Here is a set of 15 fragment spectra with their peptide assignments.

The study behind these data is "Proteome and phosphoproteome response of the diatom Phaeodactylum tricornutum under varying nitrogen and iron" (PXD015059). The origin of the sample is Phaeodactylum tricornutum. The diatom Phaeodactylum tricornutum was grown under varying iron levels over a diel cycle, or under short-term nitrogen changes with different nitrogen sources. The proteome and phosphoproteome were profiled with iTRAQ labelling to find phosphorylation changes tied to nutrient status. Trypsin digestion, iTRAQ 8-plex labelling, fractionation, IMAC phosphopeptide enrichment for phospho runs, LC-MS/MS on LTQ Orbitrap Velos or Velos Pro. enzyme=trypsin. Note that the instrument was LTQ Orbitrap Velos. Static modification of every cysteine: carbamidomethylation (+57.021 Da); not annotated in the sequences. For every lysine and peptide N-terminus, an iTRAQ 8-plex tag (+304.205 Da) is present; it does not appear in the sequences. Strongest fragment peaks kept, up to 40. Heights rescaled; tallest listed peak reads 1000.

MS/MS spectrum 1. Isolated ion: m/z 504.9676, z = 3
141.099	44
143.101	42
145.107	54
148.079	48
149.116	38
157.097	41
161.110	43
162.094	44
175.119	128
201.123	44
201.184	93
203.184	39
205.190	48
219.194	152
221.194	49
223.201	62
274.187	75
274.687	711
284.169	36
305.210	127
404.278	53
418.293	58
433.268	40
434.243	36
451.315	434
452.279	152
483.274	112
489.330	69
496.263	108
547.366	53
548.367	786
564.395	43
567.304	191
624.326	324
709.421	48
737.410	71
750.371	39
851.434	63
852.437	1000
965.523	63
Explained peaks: y2^2+ = 274.687, whole tag = 305.210, y1 = 451.315, b1 = 452.279, y2 = 548.367, b2 = 567.304, b3 = 624.326, b4 = 737.410, b5 = 852.437, b6 = 965.523
Suggested sequence: FDGLDLPK, 99%

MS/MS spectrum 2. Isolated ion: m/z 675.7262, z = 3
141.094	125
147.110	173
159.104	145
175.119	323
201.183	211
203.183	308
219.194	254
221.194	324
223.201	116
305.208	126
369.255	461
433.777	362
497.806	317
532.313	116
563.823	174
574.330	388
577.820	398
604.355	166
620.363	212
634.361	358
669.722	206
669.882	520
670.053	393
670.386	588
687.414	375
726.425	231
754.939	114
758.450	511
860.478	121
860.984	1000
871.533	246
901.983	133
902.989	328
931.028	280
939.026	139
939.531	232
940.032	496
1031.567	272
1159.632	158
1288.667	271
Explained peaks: y1 = 175.119, b1^2+ = 369.255, b2^2+ = 433.777, b3^2+ = 497.806, y5 = 574.330, b4^2+ = 577.820, b5^2+ = 634.361, precursor-H2O^3+ = 669.722, b6^2+ = 669.882, precursor-NH3^3+ = 670.053, y6-NH3 = 670.386, y6 = 687.414, b7^2+ = 726.425, b8^2+ = 754.939, y7 = 758.450, b10-H2O^2+ = 860.478, b10-NH3^2+ = 860.984, y8 = 871.533, y9 = 1031.567, y10 = 1159.632, y11 = 1288.667
Suggested sequence: KEQCLALGTQLR, 99%

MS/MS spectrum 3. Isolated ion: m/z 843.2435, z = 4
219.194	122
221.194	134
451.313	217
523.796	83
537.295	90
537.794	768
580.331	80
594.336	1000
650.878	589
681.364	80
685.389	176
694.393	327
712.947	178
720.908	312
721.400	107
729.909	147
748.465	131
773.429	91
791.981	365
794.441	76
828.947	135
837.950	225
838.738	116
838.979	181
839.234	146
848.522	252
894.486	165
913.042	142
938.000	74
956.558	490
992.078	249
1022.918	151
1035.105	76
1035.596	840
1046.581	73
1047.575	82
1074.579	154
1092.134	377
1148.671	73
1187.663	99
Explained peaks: y1 = 451.313, b7^2+ = 537.794, b8^2+ = 594.336, b9^2+ = 650.878, b10-H2O^2+ = 685.389, b10^2+ = 694.393, y7^2+ = 712.947, b11-H2O^2+ = 720.908, b11-NH3^2+ = 721.400, b11^2+ = 729.909, y8^2+ = 748.465, b12^2+ = 773.429, y9^2+ = 791.981, b13-H2O^2+ = 828.947, b13^2+ = 837.950, precursor-H2O^4+ = 838.738, precursor-NH3^4+ = 838.979, precursor-NH3^4+ 13C = 839.234, y10^2+ = 848.522, b14^2+ = 894.486, y11^2+ = 913.042, b15^2+ = 938.000, y12^2+ = 956.558, y13^2+ = 992.078, y14^2+ = 1035.596, a7 = 1046.581, b7 = 1074.579, y15^2+ = 1092.134, y16^2+ = 1148.671, b8 = 1187.663
Suggested sequence: RGEVEAQIISASELSAAELKEVK, 99%

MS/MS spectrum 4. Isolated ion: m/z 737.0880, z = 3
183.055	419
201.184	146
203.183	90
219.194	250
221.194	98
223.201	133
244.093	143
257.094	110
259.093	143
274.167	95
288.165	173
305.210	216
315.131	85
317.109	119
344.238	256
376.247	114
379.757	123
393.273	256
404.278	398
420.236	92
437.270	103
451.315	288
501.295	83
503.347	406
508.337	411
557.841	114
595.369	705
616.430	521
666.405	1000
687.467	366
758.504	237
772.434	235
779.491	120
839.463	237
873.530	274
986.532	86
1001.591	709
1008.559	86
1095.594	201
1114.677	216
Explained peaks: internal DQ = 244.093, whole tag = 305.210, internal ADQ = 315.131, internal SDN = 317.109, b1 = 404.278, y1 = 451.315, b2 = 503.347, y2 = 508.337, y3 = 595.369, b3 = 616.430, y4 = 666.405, b4 = 687.467, b5 = 758.504, y5 = 779.491, b6 = 873.530, b7 = 1001.591, y7 = 1008.559, y8 = 1095.594, b8 = 1114.677
Suggested sequence: VVIAADQISDNLASGK, 99%

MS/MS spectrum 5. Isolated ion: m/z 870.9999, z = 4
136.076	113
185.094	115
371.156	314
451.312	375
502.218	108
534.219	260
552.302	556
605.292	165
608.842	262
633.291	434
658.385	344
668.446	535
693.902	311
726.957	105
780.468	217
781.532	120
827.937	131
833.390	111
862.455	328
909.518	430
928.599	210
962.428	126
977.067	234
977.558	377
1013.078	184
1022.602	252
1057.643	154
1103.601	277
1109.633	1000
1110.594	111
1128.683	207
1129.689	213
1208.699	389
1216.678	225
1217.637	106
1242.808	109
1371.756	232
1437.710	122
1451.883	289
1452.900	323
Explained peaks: internal APSD = 371.156, internal PSDTT = 502.218, y6 = 668.446, y7 = 781.532, y8 = 928.599, y18^2+ = 977.067, y9 = 1057.643, b9 = 1103.601, y10 = 1128.683, y10 13C = 1129.689, b10 = 1216.678, y13 = 1451.883
Suggested sequence: VGAISAANDLVAAAPSDTTPILAEFLPVIIAR, 90%

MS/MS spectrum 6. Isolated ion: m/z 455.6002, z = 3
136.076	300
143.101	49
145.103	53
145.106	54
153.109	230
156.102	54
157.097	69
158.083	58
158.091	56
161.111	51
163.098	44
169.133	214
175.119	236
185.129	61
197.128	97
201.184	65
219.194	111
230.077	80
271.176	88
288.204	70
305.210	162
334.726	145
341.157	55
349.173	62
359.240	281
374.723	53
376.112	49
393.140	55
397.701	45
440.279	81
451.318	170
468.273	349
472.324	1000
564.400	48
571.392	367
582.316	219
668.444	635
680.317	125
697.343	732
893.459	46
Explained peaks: Y immonium = 136.076, y1-NH3 = 158.091, internal PV-CO = 169.133, y1 = 175.119, internal LA = 185.129, internal PV = 197.128, internal ND = 230.077, y2-NH3 = 271.176, y2 = 288.204, whole tag = 305.210, y6^2+ = 334.726, y3 = 359.240, a1 = 440.279, b1 = 468.273, y4 = 472.324, y5 = 571.392, b2 = 582.316, y6 = 668.444, b3-NH3 = 680.317, b3 = 697.343, b5 = 893.459
Suggested sequence: YNDPVLALR, 99%

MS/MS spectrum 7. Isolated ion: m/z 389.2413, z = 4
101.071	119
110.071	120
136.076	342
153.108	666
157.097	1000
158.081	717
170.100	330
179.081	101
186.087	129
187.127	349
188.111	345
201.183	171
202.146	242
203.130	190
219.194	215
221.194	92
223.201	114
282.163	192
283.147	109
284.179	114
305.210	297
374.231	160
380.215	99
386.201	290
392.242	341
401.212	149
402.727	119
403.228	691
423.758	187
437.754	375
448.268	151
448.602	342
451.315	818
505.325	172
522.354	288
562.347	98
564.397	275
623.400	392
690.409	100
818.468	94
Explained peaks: Q immonium = 101.071, whole tag = 305.210, b1 = 392.242, y1 = 451.315, b2 = 505.325, y2 = 522.354, b3 = 562.347, y3 = 623.400, b4 = 690.409, b5 = 818.468
Suggested sequence: SIGQQITAK, 99%

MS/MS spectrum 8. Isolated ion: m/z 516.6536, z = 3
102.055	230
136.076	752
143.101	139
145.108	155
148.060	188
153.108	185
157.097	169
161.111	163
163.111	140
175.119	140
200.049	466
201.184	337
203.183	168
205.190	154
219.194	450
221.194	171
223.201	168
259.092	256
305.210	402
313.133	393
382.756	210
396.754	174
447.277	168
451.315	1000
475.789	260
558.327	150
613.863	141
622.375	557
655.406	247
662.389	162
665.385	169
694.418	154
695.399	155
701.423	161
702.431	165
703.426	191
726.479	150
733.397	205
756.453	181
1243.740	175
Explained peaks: whole tag = 305.210, b4^2+ = 396.754, b5^2+ = 447.277, y1 = 451.315, b6^2+ = 475.789, y3 = 655.406, b3-NH3 = 662.389, y4 = 756.453
Suggested sequence: RAFLTGFK, 98%

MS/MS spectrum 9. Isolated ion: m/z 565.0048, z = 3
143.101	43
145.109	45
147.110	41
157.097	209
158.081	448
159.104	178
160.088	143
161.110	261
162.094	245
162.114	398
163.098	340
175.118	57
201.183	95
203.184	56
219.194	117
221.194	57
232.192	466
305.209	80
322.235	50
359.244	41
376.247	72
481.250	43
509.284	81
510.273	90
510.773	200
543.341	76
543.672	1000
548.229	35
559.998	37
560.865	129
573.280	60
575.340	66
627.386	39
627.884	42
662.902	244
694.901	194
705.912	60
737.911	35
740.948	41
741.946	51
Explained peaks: y1 = 175.118, whole tag = 305.209, b1 = 376.247, precursor-CH4SO^3+ = 543.672, b6^2+ = 560.865, y5 = 573.280, b4 = 575.340
Suggested sequence: AGAAIKPM[+15.9949]GPR, 90%

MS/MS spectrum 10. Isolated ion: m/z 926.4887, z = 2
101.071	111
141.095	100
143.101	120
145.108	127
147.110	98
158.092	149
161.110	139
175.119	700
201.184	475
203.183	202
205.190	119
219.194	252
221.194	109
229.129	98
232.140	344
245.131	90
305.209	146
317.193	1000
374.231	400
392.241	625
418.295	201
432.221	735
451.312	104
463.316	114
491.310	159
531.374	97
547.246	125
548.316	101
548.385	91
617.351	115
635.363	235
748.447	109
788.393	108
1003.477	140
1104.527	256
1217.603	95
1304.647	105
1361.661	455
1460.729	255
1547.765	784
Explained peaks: Q immonium = 101.071, y1-NH3 = 158.092, y1 = 175.119, y2-NH3 = 229.129, whole tag = 305.209, y3 = 317.193, b1 = 392.241, y4 = 432.221, a2 = 463.316, b2 = 491.310, y5 = 547.246, b4-H2O = 617.351, b4 = 635.363, b5 = 748.447, y7 = 788.393, y9 = 1003.477, y10 = 1104.527, y11 = 1217.603, y12 = 1304.647, y13 = 1361.661, y14 = 1460.729
Suggested sequence: SVGSITSQLQDDAAR, 99%

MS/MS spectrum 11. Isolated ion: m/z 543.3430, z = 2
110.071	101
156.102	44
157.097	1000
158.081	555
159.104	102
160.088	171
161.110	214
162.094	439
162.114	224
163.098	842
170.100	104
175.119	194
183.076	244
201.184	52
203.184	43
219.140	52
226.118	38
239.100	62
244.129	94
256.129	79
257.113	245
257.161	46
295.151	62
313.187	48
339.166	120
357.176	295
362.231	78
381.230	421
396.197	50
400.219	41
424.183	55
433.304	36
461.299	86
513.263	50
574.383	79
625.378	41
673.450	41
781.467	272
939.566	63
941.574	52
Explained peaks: H immonium = 110.071, y1 = 175.119, y2-NH3 = 295.151, y5^2+ = 313.187, b1 = 362.231, y3-NH3 = 396.197, a2 = 433.304, b2 = 461.299, b3 = 574.383, y5 = 625.378, b4 = 673.450
Suggested sequence: GVIVTHR, 90%

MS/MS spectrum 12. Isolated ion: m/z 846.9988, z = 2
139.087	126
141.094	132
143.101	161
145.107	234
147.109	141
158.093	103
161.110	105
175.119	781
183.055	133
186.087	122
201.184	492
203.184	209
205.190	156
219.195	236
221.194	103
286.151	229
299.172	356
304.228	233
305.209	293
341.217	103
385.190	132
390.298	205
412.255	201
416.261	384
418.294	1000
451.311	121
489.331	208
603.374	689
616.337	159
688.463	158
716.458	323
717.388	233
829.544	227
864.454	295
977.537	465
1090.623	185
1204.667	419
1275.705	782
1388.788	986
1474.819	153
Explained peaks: y1-NH3 = 158.093, y1 = 175.119, internal AN = 186.087, y2-NH3 = 286.151, internal ANI = 299.172, whole tag = 305.209, internal NIL = 341.217, a1 = 390.298, internal ANIL = 412.255, y3 = 416.261, b1 = 418.294, b2 = 489.331, b3 = 603.374, y5 = 616.337, a4 = 688.463, b4 = 716.458, y6 = 717.388, b5 = 829.544, y7 = 864.454, y8 = 977.537, y9 = 1090.623, y10 = 1204.667, y11 = 1275.705
Suggested sequence: LANILFTAELQR, 99%

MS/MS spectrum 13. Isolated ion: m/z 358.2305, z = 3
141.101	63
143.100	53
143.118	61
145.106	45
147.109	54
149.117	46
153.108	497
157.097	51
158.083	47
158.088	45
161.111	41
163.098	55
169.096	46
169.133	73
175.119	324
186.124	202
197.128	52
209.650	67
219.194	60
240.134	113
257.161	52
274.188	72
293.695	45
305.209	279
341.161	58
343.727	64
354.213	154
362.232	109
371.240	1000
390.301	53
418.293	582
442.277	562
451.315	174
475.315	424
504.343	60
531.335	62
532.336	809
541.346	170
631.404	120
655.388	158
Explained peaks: internal AP-CO = 141.101, internal AP = 169.096, internal PV-CO = 169.133, y1 = 175.119, y3^2+ = 186.124, internal PV = 197.128, y2-NH3 = 257.161, y2 = 274.188, y3-NH3 = 354.213, y3 = 371.240, a1 = 390.301, b1 = 418.293, y4 = 442.277, a2 = 504.343, b2 = 532.336, y5 = 541.346, b3 = 631.404, y6 = 655.388
Suggested sequence: LNVAPVR, 99%

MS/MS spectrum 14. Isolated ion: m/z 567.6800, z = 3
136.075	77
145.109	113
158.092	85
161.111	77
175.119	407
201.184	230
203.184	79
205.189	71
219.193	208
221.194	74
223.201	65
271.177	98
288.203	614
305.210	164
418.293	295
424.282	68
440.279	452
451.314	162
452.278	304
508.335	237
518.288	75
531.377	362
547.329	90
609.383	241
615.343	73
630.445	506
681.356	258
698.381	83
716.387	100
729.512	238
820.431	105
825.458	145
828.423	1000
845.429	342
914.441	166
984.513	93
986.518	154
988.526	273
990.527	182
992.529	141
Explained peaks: whole tag = 305.210, b1 = 418.293, y1 = 451.314, y2 = 508.335, b2 = 531.377, y3 = 609.383, b3 = 630.445, b4 = 729.512, y5 = 825.458
Suggested sequence: LIVVM[+15.9949]SETGK, 90%

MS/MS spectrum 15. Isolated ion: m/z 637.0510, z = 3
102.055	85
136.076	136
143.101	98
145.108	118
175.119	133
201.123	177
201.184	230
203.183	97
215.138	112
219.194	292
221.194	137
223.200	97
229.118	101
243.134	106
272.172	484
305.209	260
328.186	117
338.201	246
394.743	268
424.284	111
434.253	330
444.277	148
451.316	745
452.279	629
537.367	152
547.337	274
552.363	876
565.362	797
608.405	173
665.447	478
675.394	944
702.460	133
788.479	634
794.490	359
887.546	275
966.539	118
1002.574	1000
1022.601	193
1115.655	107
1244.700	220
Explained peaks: E immonium = 102.055, internal DI-CO = 201.123, internal LT = 215.138, internal DI = 229.118, internal IE = 243.134, whole tag = 305.209, internal LVD = 328.186, b1 = 434.253, y1 = 451.316, b2 = 547.337, y2 = 552.363, y3 = 665.447, b3 = 675.394, b4 = 788.479, y4 = 794.490, b5 = 887.546, b6 = 1002.574, y6 = 1022.601, b7 = 1115.655, b8 = 1244.700
Suggested sequence: ELQLVDIELTK, 99%